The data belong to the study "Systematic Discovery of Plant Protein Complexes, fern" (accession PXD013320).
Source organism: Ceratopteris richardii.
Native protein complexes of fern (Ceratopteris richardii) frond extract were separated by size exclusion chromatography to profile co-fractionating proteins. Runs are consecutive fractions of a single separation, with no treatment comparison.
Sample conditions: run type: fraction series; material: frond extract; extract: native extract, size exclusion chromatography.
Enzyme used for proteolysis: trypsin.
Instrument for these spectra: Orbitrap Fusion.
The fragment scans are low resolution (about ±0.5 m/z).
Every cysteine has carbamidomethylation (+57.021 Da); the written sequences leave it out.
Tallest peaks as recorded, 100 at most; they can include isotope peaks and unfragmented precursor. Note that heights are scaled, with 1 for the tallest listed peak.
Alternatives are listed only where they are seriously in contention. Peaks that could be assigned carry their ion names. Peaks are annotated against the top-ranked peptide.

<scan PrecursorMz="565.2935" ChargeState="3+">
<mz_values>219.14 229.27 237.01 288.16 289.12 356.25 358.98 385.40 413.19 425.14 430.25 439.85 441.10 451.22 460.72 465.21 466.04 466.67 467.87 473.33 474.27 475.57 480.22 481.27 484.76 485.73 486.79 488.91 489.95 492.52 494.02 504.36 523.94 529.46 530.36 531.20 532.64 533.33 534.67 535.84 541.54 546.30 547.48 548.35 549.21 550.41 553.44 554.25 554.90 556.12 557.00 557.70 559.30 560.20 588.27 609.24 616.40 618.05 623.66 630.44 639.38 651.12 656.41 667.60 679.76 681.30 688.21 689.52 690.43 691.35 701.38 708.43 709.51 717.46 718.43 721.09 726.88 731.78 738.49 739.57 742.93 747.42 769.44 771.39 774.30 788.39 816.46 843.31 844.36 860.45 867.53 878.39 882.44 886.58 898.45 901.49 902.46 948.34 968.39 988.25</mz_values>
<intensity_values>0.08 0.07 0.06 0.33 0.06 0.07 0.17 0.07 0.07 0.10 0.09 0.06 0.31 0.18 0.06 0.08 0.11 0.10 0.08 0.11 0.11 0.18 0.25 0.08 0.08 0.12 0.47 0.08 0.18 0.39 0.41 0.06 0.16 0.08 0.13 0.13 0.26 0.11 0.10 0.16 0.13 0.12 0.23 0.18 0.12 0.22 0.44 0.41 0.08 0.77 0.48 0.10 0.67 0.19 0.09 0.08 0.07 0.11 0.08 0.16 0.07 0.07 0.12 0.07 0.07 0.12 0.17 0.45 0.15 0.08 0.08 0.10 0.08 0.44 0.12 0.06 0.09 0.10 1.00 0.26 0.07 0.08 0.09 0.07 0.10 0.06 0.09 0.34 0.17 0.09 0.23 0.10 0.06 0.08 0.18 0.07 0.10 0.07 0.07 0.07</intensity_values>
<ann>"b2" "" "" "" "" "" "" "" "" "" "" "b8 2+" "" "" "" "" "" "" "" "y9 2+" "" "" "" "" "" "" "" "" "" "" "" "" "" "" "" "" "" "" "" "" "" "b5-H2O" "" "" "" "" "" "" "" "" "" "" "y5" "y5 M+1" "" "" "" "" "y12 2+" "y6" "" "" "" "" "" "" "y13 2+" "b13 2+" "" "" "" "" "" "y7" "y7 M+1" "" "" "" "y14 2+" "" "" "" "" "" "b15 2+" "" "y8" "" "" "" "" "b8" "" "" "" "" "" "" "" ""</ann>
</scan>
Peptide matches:
  AFTEDGKEVSAIEGLK (confidence 99%)
Formula: C74H120N18O27
Mass error: +1.0 ppm
Explained intensity: 24%
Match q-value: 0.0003
Source protein: Phenylalanine ammonia-lyase (KP509_14G035200, A0A8T2T734)
Position in protein: 241-256
Species: Ceratopteris richardii
Precursor neutral mass: 1692.859 Da
Stretches of unproven order: A1-F2, D5-K7, I12-E13, G14-L15